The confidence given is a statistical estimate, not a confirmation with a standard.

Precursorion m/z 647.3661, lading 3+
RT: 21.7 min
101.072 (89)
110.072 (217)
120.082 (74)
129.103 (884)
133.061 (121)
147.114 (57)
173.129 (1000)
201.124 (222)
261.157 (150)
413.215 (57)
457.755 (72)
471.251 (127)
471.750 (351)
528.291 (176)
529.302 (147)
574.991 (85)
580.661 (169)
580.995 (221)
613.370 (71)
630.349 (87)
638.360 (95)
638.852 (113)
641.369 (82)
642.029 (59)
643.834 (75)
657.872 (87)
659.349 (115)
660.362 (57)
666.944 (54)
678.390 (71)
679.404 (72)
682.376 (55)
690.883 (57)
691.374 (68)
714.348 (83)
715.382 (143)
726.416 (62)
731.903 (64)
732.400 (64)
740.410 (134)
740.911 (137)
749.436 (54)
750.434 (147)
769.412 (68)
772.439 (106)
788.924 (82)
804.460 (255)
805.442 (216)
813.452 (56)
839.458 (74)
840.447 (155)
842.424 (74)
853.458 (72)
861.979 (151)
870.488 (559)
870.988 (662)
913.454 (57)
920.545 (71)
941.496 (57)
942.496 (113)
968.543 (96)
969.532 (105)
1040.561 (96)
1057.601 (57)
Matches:
1) TVPLRDTWAKINQGVKN [0.99]
Modifications: none; Formula: C86H142N26O25; Error: +6.4 ppm; Share of listed intensity explained: 42%; Backbone bonds with an ion: 7 of 16; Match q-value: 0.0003; Protein match: Glutamine--tRNA ligase (glnS, A0A8S0VX68); Residues: 557-573; Protein's organism: Acididesulfobacillus acetoxydans; Order taken from the database: T1-V2, P3-W8, N12-V15
Ion assignments: y1 = 133.061, y2 = 261.157, y6 = 659.349, y7 = 772.439, y15++ = 870.488, y15+++ = 580.661, b2 = 201.124, b8 = 969.532, b9 = 1040.561, b11++ = 641.369, y14-NH3++ = 813.452, y15-NH3++ = 861.979, a2 = 173.129, int INQG = 413.215, imm Q = 101.072, y15+++ M+1 = 580.995, y15++ M+1 = 870.988
Probably co-isolated: IREEGEQATFDTGVHGLHPELVR/4 at m/z 648.33, with y5 = 613.370, b6 = 714.348, y6 = 750.434, y9 = 1057.601

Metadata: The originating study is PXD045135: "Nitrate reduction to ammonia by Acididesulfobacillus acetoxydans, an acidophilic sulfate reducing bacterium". The sample under study is from Acididesulfobacillus acetoxydans. Sample conditions: strain: DSM 29876; material: cells; medium: anoxic basal medium with glycerol and yeast extract; time: mid-exponential phase; treatment: sulfate as electron acceptor (20 mM sulfate). The proteins had been digested by trypsin. Note that the data were acquired on Orbitrap Exploris 480 with HCD fragmentation.